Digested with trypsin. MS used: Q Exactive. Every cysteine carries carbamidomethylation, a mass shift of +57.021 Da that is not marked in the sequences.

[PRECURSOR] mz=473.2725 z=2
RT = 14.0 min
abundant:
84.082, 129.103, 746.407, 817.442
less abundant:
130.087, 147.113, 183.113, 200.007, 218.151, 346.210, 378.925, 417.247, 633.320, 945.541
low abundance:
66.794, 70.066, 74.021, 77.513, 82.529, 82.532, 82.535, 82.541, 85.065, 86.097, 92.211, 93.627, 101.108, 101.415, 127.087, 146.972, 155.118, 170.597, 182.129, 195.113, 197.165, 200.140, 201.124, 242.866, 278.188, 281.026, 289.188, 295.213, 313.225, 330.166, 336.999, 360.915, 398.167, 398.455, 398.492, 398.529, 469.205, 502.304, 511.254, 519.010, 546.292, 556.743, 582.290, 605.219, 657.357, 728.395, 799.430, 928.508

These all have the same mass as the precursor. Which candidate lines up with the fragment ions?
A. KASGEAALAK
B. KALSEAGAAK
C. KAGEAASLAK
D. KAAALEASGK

Choice B (KALSEAGAAK). b and y ions with a match: 7 for A, 14 for B, 7 for C and 5 for D.

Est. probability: 0.99
Annotation: [(84.082, "imm K-NH3"), (129.103, "y1-H2O+"), (817.442, "y9+"), (746.407, "y8+"), (633.320, "y7+"), (945.541, "prec+"), (147.113, "y1+"), (417.247, "y5+"), (218.151, "y2+"), (346.210, "y4+"), (183.113, "b2-NH3+"), (130.087, "y1-NH3+"), (200.140, "b2+"), (546.292, "y6+"), (101.108, "a1+"), (289.188, "y3+"), (728.395, "b8+"), (657.357, "b7+"), (295.213, "b3-H2O+"), (799.430, "b9+"), (330.166, "internal LSE"), (182.129, "b2-H2O+"), (86.097, "imm L/I"), (313.225, "b3+"), (201.124, "y2-NH3+")]